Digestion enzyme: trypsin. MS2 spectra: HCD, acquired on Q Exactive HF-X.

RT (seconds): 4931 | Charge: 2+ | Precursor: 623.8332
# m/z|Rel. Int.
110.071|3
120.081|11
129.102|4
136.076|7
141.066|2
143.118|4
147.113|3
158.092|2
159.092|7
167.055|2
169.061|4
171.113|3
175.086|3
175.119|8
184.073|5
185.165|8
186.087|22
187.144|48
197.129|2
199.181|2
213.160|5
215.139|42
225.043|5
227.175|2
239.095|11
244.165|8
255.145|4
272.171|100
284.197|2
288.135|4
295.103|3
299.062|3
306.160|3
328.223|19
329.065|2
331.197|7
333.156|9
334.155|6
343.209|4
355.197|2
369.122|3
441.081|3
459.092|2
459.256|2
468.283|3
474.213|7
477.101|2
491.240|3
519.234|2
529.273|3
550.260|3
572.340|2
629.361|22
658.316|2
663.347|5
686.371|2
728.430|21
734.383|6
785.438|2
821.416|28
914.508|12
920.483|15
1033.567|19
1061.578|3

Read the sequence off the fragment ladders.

The neutral mass of the precursor (m/z 623.8332, 2+) is 1245.652 Da.

y ladder as read from the C-terminus, with water plus a proton (19.018) as the base:
y1 147.113: +128.095 = K
y2 244.165: +97.052 = P
y3 331.197: +87.032 = S
y4 459.256: +128.059 = Q
y5 572.340: +113.084 = L/I
y6 629.361: +57.021 = G
y7 728.430: +99.069 = V
y8 914.508: +186.078 = W
y9 1061.578: +147.070 = F
Delta (MH+ - last y): 185.08 = possibly A + N, or G + Q

The b ladder begins at 1.007 (a proton) and is read from the N-terminus:
b2 186.087: +185.080 = possibly A + N, or G + Q
b3 333.156: +147.069 = F
b4 519.234: +186.078 = W

Result: [gap 185.080]FWVGLQSPK, incomplete where a mass is shown. Mass does not tell L from I, so L stands for either.

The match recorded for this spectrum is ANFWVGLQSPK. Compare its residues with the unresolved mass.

The gap of 185.080 is AN, calculated 185.080.
Total: 1245.651 Da calculated, 1245.652 Da from the precursor.

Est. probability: 99%
Annotated peaks: 120.081 = imm F, 129.102 = y_1-H2O, 147.113 = y_1, 158.092 = a_2, 159.092 = imm W, 169.061 = b_2-NH3, 186.087 = b_2, 244.165 = y_2, 331.197 = y_3, 333.156 = b_3, 459.256 = y_4, 491.240 = a_4, 519.234 = b_4, 572.340 = y_5, 629.361 = y_6, 728.430 = y_7, 914.508 = y_8, 1061.578 = y_9
Looks chimeric with: TILVSALYDPR, 2+, precursor 624.35. Ions: 175.119 = y_1, 215.139 = b_2, 272.171 = y_2, 328.223 = b_3, 550.260 = y_4, 663.347 = y_5, 734.383 = y_6, 821.416 = y_7, 920.483 = y_8, 1033.567 = y_9